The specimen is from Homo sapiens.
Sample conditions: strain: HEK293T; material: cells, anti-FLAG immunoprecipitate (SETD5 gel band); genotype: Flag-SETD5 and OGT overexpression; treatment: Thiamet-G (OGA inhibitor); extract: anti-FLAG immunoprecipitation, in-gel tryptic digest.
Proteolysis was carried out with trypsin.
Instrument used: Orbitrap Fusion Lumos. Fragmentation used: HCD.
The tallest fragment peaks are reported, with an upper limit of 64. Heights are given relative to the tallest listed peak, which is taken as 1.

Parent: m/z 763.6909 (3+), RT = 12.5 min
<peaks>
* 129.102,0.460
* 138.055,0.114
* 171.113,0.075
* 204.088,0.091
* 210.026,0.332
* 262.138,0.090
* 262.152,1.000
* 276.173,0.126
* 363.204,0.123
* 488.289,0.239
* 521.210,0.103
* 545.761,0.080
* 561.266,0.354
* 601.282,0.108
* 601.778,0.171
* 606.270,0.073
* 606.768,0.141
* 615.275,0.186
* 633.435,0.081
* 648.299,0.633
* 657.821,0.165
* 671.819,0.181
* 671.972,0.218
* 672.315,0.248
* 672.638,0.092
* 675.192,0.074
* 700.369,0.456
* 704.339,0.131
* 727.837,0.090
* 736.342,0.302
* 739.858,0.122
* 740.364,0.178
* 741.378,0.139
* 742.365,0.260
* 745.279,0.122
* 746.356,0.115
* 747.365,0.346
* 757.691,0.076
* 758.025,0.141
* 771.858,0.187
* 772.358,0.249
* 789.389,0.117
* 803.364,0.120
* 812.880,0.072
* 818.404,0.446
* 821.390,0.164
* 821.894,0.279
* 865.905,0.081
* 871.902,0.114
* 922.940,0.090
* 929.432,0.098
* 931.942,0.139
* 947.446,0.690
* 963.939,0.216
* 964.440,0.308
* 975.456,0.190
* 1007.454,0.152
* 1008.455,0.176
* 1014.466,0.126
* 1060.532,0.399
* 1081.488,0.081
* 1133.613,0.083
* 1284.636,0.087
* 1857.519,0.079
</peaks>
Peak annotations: 262.152 [y2] | 561.266 [y5] | 648.299 [y6] | 747.365 [y7] | 818.404 [y8] | 947.446 [y9] | 1060.532 [y10] | 1284.636 [y12] | 803.364 [y15++] | 871.902 [y16++] | 963.939 [y18++] | 1007.454 [y19++] | 671.972 [y19+++] | 276.173 [b2] | 363.204 [b3] | 615.275 [b11++] | 671.819 [b12++] | 736.342 [b13++] | 771.858 [b14++] | 821.390 [b15++] | 1014.466 [b19++] | 929.432 [y9-H2O] | 931.942 [y18-CH4SO++] | 975.456 [y19-CH4SO++] | 606.270 [b11-H2O++] | 812.880 [b15-NH3++] | 742.365 [parent-CH4SO+++] | 757.691 [parent-H2O+++] | 758.025 [parent-NH3+++] | 171.113 [int. AV] | 672.315 [b12++ M+1] | 772.358 [b14++ M+1] | 821.894 [b15++ M+1] | 964.440 [y18++ M+1]
Proposed sequence: KFSPSHSSM[+15.9949]SHLEAVSPSDSR
Est. probability: 0.99
Alternative assignments: none found
Explained intensity: 66% | Backbone bonds with an ion: 12 of 20 | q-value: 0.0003 | Source protein: Histone-lysine N-methyltransferase SETD5 (SETD5, Q9C0A6) | Residues: 1129-1149 | Species: Homo sapiens | Order not fixed by the main ion series: K1-F2, P4-S5, S7-M9, S10-H11, P17-D19, S20-R21